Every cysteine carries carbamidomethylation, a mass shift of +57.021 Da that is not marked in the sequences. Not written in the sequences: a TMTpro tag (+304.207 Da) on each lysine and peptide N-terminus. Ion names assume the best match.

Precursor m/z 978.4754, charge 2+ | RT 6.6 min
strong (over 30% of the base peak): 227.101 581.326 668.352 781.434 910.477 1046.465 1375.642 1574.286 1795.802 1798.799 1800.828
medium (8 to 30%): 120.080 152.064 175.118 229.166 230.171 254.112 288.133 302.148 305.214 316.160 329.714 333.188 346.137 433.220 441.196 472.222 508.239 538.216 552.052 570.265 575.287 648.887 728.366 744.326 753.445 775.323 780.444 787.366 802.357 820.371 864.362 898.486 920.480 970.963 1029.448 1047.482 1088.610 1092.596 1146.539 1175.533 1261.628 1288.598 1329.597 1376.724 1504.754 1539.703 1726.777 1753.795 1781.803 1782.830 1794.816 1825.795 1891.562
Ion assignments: {"175.118": "y1", "333.188": "y3", "575.287": "y5", "820.371": "y7", "1046.465": "y9", "1175.533": "y10", "1288.598": "y11", "1375.642": "y12", "581.326": "b2", "668.352": "b3", "781.434": "b4", "910.477": "b5", "1781.803": "b13", "316.160": "y3-NH3", "802.357": "y7-H2O", "1029.448": "y9-NH3", "744.326": "y13-NH3++", "753.445": "a4", "120.080": "imm F", "305.214": "cleaved tag"}
Match: FESLEPEMNNQASR
ID confidence: confident
Alternatives: -
Modifications: only the fixed ones; Calculated mass: 1954.9379 Da; Explained intensity: 40%; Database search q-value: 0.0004; Protein: Spectrin beta chain, non-erythrocytic 1 (SPTBN1, Q01082); Position in protein: 891-904; Observed mass: 1954.936 Da

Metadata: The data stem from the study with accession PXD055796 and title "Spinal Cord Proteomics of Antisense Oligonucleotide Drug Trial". Organism of origin: Homo sapiens. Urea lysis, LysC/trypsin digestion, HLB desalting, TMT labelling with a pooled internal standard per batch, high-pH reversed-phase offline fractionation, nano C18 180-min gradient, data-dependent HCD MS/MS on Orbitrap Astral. Recorded for this sample: run type: fraction series; material: spinal cord tissue; extract: high-pH reversed-phase peptide fraction; fraction: 54. Digestion of the proteins employed trypsin. The spectra come from Orbitrap Astral, and fragmentation was by HCD.